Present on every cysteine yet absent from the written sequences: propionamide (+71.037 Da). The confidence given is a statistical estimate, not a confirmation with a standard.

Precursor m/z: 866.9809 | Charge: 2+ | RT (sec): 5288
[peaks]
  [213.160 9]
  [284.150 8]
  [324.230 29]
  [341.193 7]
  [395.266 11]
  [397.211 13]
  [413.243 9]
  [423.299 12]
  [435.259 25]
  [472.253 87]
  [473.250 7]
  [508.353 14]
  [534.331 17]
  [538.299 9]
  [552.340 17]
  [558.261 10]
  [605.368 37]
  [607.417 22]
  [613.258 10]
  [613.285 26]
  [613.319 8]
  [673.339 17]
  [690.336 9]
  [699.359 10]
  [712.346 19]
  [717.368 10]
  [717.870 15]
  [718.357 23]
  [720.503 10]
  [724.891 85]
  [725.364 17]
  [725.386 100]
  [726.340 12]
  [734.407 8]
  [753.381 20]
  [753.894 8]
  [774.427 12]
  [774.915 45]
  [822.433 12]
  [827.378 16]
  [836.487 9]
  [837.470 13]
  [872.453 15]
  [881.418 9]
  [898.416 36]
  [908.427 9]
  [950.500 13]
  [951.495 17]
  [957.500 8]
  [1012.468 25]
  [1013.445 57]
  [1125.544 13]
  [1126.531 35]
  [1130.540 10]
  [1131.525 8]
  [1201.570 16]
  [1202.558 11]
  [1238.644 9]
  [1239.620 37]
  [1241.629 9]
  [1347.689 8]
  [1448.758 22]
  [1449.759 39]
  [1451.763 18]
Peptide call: AIVPILLDAN[+0.9840]VSTYDK 0.99
Mass error: +10.3 ppm; Matched intensity: 40%; Bonds covered: 9 of 15; Protein: Syntaxin-binding protein 1 (STXBP1, P61764); Location: 389-404; Protein's organism: Homo sapiens; Residues the ladder does not order: A1-I2, P4-I5, S12-K16
Explained peaks:
324.23,int PIL
413.24,int LLDA
423.30,int IVPI
552.34,int PILLD
607.42,b6
613.29,y5
712.35,y6
720.50,b7
725.39,y13²⁺
774.92,y14²⁺
827.38,y7
898.42,y8
1013.45,y9
1126.53,y10
1239.62,y11
1449.76,y13

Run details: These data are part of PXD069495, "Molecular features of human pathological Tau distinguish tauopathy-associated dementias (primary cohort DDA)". Sample organism: Homo sapiens. The sample: material: cerebral cortex; clinical group: chronic traumatic encephalopathy; extract: sarkosyl-insoluble fraction. Proteins were subjected to digestion with trypsin. Mass spectrometer: timsTOF Pro.